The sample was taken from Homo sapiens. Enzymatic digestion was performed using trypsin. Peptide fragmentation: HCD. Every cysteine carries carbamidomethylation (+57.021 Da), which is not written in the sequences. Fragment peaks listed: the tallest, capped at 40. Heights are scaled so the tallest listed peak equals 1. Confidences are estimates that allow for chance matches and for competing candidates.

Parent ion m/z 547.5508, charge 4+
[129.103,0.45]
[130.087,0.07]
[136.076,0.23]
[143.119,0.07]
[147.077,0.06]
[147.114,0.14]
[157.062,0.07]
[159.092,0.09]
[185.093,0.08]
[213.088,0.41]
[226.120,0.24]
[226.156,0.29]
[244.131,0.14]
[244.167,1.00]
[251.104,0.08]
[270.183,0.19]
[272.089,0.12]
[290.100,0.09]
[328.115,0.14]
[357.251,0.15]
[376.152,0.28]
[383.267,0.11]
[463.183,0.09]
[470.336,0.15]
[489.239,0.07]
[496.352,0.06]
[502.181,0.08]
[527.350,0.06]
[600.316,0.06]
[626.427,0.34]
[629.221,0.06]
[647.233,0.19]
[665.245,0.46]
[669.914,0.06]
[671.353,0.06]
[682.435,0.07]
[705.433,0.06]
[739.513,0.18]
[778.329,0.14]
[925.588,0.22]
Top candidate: SSDPDYLAAVDKWLGVLLPK (secure, 99%)
Mods: none
Formula: C102H159N23O30
Theoretical neutral mass: 2186.1623 Da
Precursor error: +5.4 ppm
Matched intensity: 89%
Cleavages seen: 13 of 19
Order taken from the database: S1-D3, P4-D5, A9-D11, G15-V16
Explained peaks: {"147.114": "y1", "244.167": "y2", "357.251": "y3", "470.336": "y4", "626.427": "y6", "739.513": "y7", "925.588": "y8", "527.350": "y9^2", "669.914": "y12^2", "705.433": "y13^2", "290.100": "b3", "502.181": "b5", "665.245": "b6", "778.329": "b7", "129.103": "y1-H2O", "130.087": "y1-NH3", "226.156": "y2-H2O", "157.062": "b2-H2O", "272.089": "b3-H2O", "647.233": "b6-H2O", "147.077": "a2", "185.093": "internal DP-CO", "213.088": "internal DP", "244.131": "internal DK", "270.183": "internal LGV", "328.115": "internal DPD", "376.152": "internal PDY", "383.267": "internal LGVL", "489.239": "internal PDYL", "136.076": "imm Y", "159.092": "imm W"}